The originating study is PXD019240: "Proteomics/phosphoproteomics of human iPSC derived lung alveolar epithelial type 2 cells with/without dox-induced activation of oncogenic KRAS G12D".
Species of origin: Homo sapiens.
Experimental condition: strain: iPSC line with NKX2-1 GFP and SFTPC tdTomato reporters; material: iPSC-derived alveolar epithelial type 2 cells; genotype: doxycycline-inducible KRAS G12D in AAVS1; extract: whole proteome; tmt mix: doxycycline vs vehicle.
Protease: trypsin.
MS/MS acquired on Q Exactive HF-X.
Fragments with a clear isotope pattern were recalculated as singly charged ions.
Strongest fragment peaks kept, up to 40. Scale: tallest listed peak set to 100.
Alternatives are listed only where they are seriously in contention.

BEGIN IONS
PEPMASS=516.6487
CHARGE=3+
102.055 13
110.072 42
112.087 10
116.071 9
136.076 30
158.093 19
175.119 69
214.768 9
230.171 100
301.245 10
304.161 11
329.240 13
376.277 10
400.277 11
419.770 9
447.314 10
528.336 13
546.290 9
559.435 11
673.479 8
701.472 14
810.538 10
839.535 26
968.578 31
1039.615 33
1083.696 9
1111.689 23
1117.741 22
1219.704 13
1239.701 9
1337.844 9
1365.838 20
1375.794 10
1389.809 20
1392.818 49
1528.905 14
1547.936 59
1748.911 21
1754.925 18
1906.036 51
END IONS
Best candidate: [TMT6plex]-VAQPK[TMT6plex]EVYR - secure
PTMs: a TMT 6/10/11-plex tag on the N-terminus and a TMT 6/10/11-plex tag on K5 | Chemical formula: C65[13C]8H120N16[15N]2O18 | Theoretical neutral mass: 1546.9237 Da | Explained intensity: 45% | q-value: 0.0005 | Taxon: Homo sapiens | Precursor neutral mass: 1546.924 Da | Order not shown by the fragments: P4-E6, V7-Y8
Peak identities: 230.171 intact tag, 175.119 y1+, 1547.936 parent+, 136.076 immonium Y, 1111.689 b6+, 158.093 y1-NH3+, 329.240 b1+, 1219.704 y8+, 528.336 b3+, 102.055 immonium E, 400.277 b2+, 112.087 immonium R-NH3, 301.245 a1+, 1083.696 a6+